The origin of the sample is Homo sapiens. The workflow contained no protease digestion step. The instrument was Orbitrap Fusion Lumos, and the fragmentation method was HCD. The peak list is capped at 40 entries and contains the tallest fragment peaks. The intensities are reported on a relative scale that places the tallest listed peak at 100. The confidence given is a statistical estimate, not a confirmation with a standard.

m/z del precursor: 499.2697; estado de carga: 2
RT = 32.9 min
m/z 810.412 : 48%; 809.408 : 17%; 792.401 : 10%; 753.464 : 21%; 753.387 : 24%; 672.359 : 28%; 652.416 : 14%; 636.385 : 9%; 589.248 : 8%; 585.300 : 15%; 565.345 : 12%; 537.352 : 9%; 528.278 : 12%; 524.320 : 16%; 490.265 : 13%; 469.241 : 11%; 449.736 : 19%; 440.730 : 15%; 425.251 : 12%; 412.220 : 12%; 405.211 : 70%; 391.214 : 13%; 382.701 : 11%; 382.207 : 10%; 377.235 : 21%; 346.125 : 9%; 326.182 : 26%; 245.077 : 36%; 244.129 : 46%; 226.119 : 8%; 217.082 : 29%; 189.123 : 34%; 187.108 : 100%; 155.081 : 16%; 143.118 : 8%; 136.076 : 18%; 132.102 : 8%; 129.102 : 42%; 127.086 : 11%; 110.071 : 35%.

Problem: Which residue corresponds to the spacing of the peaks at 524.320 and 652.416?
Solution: The gap equals 128.096 and corresponds to lysine (K), which has a residue mass of 128.095.

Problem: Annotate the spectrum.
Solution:
189.123 → y2
326.182 → y3
425.251 → y4
524.320 → y5
652.416 → y6
753.464 → y7
377.235 → y7²⁺
245.077 → b2
346.125 → b3
672.359 → b6
809.408 → b7
405.211 → b7²⁺
440.730 → b8²⁺
217.082 → a2
490.265 → precursor-H2O²⁺
110.071 → immonium H

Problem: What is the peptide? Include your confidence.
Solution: {"DETKVVHAV": "very strong, 99%"}

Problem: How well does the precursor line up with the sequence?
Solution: The m/z should be 499.2693 in theory, so the error is +0.8 ppm.

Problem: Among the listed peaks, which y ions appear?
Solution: y2, y3, y4, y5, y6 and y7.